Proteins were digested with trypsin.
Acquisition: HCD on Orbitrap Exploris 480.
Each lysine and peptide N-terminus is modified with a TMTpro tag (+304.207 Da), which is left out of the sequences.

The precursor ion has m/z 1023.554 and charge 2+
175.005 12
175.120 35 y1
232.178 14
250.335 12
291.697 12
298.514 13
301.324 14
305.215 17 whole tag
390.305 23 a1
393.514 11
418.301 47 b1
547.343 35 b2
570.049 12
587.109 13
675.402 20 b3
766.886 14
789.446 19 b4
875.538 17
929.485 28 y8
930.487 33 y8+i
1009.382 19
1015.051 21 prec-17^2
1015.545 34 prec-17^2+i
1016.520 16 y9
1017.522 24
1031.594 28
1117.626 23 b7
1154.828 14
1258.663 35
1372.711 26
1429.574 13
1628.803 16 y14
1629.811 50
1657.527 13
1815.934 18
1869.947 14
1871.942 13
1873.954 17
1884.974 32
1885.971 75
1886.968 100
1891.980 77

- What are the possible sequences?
  IEQNLQSPTQQQTAR (near certain)

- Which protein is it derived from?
  Serine/threonine-protein kinase ULK1 (Ulk1, O70405), residues 444 to 458.